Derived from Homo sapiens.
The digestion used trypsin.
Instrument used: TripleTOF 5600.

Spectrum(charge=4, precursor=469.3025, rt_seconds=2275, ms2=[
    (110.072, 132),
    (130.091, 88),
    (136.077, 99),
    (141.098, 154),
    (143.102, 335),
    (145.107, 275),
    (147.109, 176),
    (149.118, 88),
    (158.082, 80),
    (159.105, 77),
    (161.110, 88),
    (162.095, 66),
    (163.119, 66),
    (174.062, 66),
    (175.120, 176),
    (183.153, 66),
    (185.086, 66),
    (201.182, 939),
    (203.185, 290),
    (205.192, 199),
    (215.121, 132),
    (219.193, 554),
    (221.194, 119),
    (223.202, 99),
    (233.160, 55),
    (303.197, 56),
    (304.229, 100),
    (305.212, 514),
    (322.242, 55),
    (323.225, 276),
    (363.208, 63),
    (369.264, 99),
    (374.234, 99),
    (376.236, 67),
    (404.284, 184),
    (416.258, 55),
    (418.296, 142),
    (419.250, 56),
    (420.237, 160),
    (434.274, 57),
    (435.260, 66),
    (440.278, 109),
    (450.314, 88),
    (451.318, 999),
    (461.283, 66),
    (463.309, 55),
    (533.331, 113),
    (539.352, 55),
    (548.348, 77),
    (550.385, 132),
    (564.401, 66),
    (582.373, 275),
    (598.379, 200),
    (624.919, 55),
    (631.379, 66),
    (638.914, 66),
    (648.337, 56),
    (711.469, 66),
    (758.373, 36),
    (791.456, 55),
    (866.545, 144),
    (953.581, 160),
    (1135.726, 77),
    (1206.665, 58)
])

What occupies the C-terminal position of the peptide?
Lysine, symbol K.

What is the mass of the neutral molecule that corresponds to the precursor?
1873.181 Da = 4 × (m/z − 1.00728).

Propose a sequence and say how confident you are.
  (itraq8)-K(itraq8)ESPLLFK(itraq8) [0.99]

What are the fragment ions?
y1: 451.32
intact tag: 305.21
b5^2: 582.37
y2: 598.38
b3: 953.58
b2: 866.55
b1^2: 369.26
y3: 711.47
b6^2: 638.91

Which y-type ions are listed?
y1, y2 and y3.